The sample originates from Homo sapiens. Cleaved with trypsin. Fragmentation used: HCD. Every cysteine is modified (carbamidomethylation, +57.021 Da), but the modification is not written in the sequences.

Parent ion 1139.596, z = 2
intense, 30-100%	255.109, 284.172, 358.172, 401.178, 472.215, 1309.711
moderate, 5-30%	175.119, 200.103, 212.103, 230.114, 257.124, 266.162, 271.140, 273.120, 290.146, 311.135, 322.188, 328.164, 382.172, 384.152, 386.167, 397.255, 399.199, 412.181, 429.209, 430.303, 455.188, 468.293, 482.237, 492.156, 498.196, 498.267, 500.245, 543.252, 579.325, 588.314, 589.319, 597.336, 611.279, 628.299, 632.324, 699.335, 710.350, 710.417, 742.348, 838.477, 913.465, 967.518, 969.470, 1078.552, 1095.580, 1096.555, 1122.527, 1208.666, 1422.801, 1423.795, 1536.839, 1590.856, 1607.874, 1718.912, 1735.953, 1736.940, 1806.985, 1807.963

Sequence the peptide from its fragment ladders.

For the precursor at m/z 1139.596 in charge state 2+, the neutral mass is 2277.177 Da.

y ladder as read from the C-terminus, with water plus a proton (19.018) as the base:
y2 284.172: +265.154 = a mass that would fit H + K
y3 397.255: +113.083 = L/I
y4 468.293: +71.038 = A
y5 597.336: +129.043 = E
y6 710.417: +113.081 = L/I
y7 838.477: +128.060 = Q
y8 967.518: +129.041 = E
y9 1095.580: +128.062 = Q
y10 1208.666: +113.086 = L/I
y11 1309.711: +101.045 = T
y12 1422.801: +113.090 = L/I
y13 1536.839: +114.038 = N
y14 1607.874: +71.035 = A
y16 1806.985: +199.111 = a mass that would fit A + Q
End of the y ladder to MH+: 471.20 = a stretch of undetermined residues

The b ladder begins at 1.007 (a proton) and is read from the N-terminus:
b? 273.120: +272.113 = a stretch of undetermined residues
b? 401.178: +128.058 = Q
b? 472.215: +71.037 = A
b? 543.252: +71.037 = A
b? 742.348: +199.096 = a mass that would fit A + Q
b? 969.470: +227.122 = a mass that would fit A + R, or L/I + N, or Q + V

b 543.252 plus y 1607.874 differs from the neutral mass plus two protons by 128.07 = Q

The steps fix [272.113]QAAQANLTLQEQLEAL[265.154], where a mass stands for residues that they leave open. L stands for leucine or isoleucine, which have the same mass.

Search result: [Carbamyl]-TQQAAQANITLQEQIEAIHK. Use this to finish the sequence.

272.113 Da is [Carbamyl]-TQ, whose residues add up to 272.112.
265.154 Da is HK, whose residues add up to 265.154.
Calculated mass 2277.171 Da; observed 2277.177 Da.

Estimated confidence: 99%
Interpreted peaks: 200.103: int. QA; 255.109: b2-H2O; 257.124: int. QQ; 266.162: y2-H2O; 271.140: int. QAA; 273.120: b2; 284.172: y2; 322.188: int. AIH; 328.164: int. QQA; 384.152: b3-NH3; 386.167: int. QEQ; 397.255: y3; 399.199: int. QQAA; 401.178: b3; 455.188: b4-NH3; 468.293: y4; 472.215: b4; 543.252: b5; 579.325: y5-H2O; 597.336: y5; 710.417: y6; 742.348: b7; 838.477: y7; 967.518: y8; 969.470: b9; 1078.552: y9-NH3; 1095.580: y9; 1208.666: y10; 1309.711: y11; 1422.801: y12; 1423.795: y12 iso1; 1536.839: y13; 1590.856: y14-NH3; 1607.874: y14; 1718.912: y15-NH3; 1806.985: y16